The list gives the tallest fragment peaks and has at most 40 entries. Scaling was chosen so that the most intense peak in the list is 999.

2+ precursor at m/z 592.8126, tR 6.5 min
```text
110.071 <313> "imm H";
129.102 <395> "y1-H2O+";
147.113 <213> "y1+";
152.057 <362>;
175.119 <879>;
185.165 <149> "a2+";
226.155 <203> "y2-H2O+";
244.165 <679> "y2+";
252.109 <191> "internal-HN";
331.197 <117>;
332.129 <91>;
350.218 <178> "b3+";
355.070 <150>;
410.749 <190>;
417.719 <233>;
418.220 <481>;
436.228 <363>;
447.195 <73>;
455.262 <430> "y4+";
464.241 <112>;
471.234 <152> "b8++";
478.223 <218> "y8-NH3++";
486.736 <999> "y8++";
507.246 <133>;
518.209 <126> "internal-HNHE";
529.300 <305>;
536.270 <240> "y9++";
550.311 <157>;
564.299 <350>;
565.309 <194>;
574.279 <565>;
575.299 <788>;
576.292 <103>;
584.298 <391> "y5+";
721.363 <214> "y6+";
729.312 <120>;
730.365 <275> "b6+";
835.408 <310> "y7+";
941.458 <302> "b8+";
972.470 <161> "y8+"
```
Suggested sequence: LVHNHEPNPK, confident, 99%
Molecular formula: C52H81N17O15
Mass error: +0.7 ppm
Share of listed intensity explained: 52%
Bond coverage: 8 of 9
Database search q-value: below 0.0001
Precursor neutral mass: 1183.611 Da

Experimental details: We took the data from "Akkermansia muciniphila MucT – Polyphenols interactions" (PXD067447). The specimen is from Akkermansia muciniphila ATCC BAA-835. Sample details: strain: MucT (ATCC BAA-835); material: cells; medium: basal medium; treatment: vehicle control; time: 12 h. For digestion, trypsin was used. Fragmentation was carried out by HCD, with Orbitrap Exploris 480 as the instrument.